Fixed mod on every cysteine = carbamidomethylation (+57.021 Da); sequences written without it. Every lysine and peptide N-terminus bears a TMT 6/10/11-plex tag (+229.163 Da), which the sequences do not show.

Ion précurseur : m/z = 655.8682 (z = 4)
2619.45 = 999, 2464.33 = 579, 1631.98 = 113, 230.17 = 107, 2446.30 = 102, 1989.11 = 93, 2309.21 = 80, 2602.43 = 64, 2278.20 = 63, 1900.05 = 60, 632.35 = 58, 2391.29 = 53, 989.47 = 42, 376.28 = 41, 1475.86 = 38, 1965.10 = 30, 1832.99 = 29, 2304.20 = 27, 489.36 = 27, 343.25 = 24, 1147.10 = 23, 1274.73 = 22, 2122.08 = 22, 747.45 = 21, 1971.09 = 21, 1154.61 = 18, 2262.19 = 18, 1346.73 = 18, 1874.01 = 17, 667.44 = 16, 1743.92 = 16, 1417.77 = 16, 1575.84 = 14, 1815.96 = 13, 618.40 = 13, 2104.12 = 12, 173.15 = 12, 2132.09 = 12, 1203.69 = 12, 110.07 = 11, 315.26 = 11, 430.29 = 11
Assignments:
1631.98 y11
230.17 tag ion
1989.11 y14
2278.20 y17
632.35 b4
989.47 b7
376.28 y1
489.36 y2
343.25 b1
1274.73 y10
747.45 y4
1971.09 y14-H2O
1346.73 b8
1874.01 b14
1417.77 b9
1575.84 b11
618.40 y3
2104.12 a16
2132.09 b16
1203.69 y9
315.26 a1
430.29 b2
Matches:
- LSSDQNDKAASAAREELK (prob. 99%)
Modifications: only the fixed ones
Chemical formula: C102[13C]12H193N28[15N]3O38
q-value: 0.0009
Protein: Lamin-B2 (LMNB2, Q03252)
Protein positions: 291-308

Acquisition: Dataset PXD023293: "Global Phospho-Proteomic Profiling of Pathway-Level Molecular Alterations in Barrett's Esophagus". Species: Homo sapiens. Experimental condition: material: esophageal biopsy; multiplexed: Barrett's esophagus, paired adjacent normal and non-Barrett's control biopsies. Proteolytic enzyme: trypsin. Run on Q Exactive HF-X. Fragment m/z values are singly charged equivalents where a charge could be assigned, and as recorded otherwise.